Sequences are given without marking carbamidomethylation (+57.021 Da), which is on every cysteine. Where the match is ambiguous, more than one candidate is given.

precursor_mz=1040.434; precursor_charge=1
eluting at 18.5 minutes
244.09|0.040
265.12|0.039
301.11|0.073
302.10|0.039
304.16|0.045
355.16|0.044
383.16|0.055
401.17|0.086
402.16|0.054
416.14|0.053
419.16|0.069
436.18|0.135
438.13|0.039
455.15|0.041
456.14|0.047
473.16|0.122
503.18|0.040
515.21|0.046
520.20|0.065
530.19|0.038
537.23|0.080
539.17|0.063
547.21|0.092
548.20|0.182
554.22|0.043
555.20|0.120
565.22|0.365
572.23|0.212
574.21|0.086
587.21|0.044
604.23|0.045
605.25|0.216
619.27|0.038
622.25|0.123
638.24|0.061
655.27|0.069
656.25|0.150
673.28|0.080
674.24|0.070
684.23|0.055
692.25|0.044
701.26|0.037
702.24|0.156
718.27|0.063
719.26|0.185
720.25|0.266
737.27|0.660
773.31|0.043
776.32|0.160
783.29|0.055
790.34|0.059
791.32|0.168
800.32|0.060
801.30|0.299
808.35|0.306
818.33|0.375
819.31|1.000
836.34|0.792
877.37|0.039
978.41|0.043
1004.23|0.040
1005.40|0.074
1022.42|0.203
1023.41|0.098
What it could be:
  YTGNEGDVW: 99%
PTMs: none
Molecular formula: C46H61N11O17
Share of listed intensity explained: 68%
Bonds covered: 7 of 8
Protein: Dipeptidyl peptidase 2 (DPP7, Q9UHL4)
Residues: 74-82
Species: Homo sapiens
Measured neutral mass: 1039.427 Da
Residues the ladder does not order: G3-N4
Ion assignments: 819.31 (b8-NH3), 836.34 (b8), 737.27 (b7), 818.33 (b8-H2O), 565.22 (b5), 808.35 (a8), 720.25 (b7-NH3), 605.25 (y5), 1022.42 (precursor-H2O), 719.26 (b7-H2O), 548.20 (b5-NH3), 776.32 (y7), 436.18 (b4), 622.25 (b6), 1023.41 (precursor-NH3), 547.21 (b5-H2O), 401.17 (EGDV internal), 537.23 (a5), 301.11 (GNE internal), 419.16 (b4-NH3), 402.16 (TGNE internal), 416.14 (NEGD internal), 304.16 (y2), 604.23 (b6-H2O), 244.09 (NE internal), 265.12 (b2), 877.37 (y8), 302.10 (EGD internal)

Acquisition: Source species: Homo sapiens. Recorded for this sample: strain: A375; material: melanoma cells; extract: MHC class I immunopeptides (mild acid elution); method: Orbitrap Astral, data dependent acquisition. No protease was added before measurement. Peptides were fragmented with HCD.